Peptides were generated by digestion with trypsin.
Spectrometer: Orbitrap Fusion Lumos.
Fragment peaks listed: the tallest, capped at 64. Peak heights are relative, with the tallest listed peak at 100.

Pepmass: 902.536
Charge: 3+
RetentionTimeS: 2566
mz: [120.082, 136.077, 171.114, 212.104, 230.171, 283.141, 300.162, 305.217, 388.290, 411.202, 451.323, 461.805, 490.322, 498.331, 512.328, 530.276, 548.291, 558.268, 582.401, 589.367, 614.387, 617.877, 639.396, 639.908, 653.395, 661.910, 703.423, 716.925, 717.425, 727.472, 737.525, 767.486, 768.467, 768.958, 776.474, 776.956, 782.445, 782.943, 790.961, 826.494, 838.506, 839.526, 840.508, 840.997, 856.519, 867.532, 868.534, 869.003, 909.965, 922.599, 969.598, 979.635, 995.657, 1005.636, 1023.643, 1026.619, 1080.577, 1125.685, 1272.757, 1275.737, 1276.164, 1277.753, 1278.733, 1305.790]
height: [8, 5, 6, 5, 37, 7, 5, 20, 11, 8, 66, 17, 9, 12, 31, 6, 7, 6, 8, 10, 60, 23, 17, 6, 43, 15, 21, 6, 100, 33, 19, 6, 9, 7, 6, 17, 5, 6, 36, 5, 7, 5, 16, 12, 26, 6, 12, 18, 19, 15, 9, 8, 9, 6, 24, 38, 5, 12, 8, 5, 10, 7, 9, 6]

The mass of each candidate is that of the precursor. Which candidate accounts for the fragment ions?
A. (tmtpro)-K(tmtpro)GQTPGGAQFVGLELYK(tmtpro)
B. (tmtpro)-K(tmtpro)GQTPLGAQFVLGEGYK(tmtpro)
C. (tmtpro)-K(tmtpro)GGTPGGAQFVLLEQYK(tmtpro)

The answer is A. b and y ions matched: 20 for A, 8 for B and 4 for C.

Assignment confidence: 99%
Annotated peaks: immonium F = 120.082, immonium Y = 136.077, int. GL = 171.114, int. PGG = 212.104, int. PGGA = 283.141, intact tag = 305.217, int. PGGAQ = 411.202, y1 = 451.323, b3++ = 461.805, b4++ = 512.328, int. PGGAQF = 558.268, b6++ = 589.367, y2 = 614.387, b7++ = 617.877, b8++ = 653.395, b9++ = 717.425, y3 = 727.472, b1 = 737.525, b10-NH3++ = 782.445, b10-NH3++ isotope = 782.943, b10++ = 790.961, y4-H2O = 838.506, y4 = 856.519, b12++ = 869.003, b3 = 922.599, y5 = 969.598, a4 = 995.657, b4-H2O = 1005.636, b4 = 1023.643, y6 = 1026.619, y7 = 1125.685, y8 = 1272.757, b8 = 1305.790